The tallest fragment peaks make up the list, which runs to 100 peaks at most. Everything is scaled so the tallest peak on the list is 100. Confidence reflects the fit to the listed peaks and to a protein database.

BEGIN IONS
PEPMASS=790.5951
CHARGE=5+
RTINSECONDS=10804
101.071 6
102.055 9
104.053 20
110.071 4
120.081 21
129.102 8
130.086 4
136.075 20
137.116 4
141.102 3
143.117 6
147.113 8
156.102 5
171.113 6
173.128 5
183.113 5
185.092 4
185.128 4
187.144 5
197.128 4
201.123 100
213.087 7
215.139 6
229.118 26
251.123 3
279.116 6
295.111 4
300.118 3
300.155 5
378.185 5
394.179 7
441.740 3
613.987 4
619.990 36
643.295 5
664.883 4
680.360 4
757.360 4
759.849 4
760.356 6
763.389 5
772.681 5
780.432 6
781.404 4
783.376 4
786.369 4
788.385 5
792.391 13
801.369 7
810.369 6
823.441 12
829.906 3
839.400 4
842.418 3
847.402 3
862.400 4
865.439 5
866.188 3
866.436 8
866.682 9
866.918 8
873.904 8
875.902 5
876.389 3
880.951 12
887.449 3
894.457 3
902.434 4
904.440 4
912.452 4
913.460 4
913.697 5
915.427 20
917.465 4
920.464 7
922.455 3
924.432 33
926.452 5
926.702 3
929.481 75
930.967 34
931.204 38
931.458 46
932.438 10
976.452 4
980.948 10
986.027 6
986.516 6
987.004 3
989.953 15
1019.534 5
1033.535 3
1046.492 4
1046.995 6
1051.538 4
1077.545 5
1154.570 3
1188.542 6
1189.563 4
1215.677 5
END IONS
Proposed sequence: DIASTPHELYRNDYATMLPDSTEIDQDTINRIIK
Match probability: 90%
Lower-ranked matches: none in contention
Monoisotopic mass: 3947.9211 Da | Error: +4.6 ppm | Organism: Homo sapiens
Peak labels: Q immonium (101.071), E immonium (102.055), M immonium (104.053), H immonium (110.071), y(1)-H2O (129.102), y(1)-NH3 (130.086), Y immonium (136.075), y(1) (147.113), internal-PD-CO (185.092), internal-IA (185.128), y(3) 2+ (187.144), internal-TI-H2O (197.128), a(2) (201.123), internal-PD (213.087), internal-TI (215.139), b(2) (229.118), internal-PDS (300.118), b(3) (300.155), y(16) 3+ (619.990), internal-PDSTEI (643.295), y(11) 2+ (664.883), y(14) 2+ (823.441), b(15) 2+ (873.904), y(15) 2+ (880.951), b(16)-H2O 2+ (915.427), b(16) 2+ (924.432), y(16) 2+ (929.481), b(17)-H2O 2+ (980.948), y(17) 2+ (986.027), b(17) 2+ (989.953), b(18) 2+ (1046.492), b(18) 2+ 13C (1046.995), y(18) 2+ (1051.538), y(29) 3+ (1154.570), y(10) (1215.677)

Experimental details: Organism of origin: Homo sapiens. Experimental condition: material: prostate tissue (FFPE radical prostatectomy); extract: whole cell protein extract, SAX fractionated; method: Super-SILAC spike-in reference, Q Exactive. Digestion: trypsin. Fragmentation mode: HCD.